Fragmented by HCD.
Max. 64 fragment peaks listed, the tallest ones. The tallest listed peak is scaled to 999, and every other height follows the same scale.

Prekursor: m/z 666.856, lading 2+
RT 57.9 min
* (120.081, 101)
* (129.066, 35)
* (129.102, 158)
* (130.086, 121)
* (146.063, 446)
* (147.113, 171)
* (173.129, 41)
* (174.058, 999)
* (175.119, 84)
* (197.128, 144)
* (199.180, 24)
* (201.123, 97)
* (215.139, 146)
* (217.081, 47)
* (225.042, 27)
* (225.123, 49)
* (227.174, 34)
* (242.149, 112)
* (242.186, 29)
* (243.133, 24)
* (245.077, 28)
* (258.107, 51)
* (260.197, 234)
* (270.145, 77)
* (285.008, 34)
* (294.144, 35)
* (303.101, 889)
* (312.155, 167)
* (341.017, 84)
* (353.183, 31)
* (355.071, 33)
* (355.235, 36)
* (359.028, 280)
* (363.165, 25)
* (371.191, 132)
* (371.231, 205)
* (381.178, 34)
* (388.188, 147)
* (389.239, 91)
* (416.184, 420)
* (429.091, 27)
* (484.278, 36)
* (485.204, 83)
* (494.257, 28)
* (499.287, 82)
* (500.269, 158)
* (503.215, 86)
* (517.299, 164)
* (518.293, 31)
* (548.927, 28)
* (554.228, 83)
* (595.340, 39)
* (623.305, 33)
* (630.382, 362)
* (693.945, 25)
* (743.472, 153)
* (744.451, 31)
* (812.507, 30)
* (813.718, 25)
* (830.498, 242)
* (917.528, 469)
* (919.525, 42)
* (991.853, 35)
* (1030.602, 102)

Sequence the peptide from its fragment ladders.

For the precursor at m/z 666.856 in charge state 2+, the neutral mass is 1331.697 Da.

The y-ion series, read from the C-terminus, with a start of 19.018 (water plus a proton):
y1 147.113: +128.095 = K
y2 260.197: +113.084 = L/I
y3 389.239: +129.042 = E
y4 517.299: +128.060 = Q
y5 630.382: +113.083 = L/I
y6 743.472: +113.090 = L/I
y7 830.498: +87.026 = S
y8 917.528: +87.030 = S
The whole peptide (MH+) lies 415.18 above the last y ion, matching an unread stretch

b-ion series, N-terminus onward, starting at 1.007 (a proton):
b1 174.058: +173.051 = M with the terminal +42.01
b2 303.101: +129.043 = E
b3 416.184: +113.083 = L/I
b4 503.215: +87.031 = S

The peptide [+42.0106]-MEISSILQELK is the match, with a theoretical mass of 1331.701 Da. The mass differences alone cannot distinguish L from I.

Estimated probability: 0.99
Fragment assignments:
- y1-H2O, 129.102
- y1-NH3, 130.086
- a1, 146.063
- y1, 147.113
- int. IS-CO, 173.129
- b1, 174.058
- int. IL-CO, 199.180
- int. IS, 201.123
- int. EI-CO, 215.139
- int. EI-H2O, 225.123
- int. IL, 227.174
- int. LQ, 242.149
- y2-H2O, 242.186
- int. EI, 243.133
- int. QE, 258.107
- y2, 260.197
- b2, 303.101
- int. LQE-H2O, 353.183
- int. ILQ, 355.235
- int. LQE, 371.191
- y3-H2O, 371.231
- a3, 388.188
- y3, 389.239
- b3, 416.184
- int. ILQE, 484.278
- b4-H2O, 485.204
- y4-H2O, 499.287
- y4-NH3, 500.269
- b4, 503.215
- y4, 517.299
- y5, 630.382
- y6, 743.472
- y7, 830.498
- y8, 917.528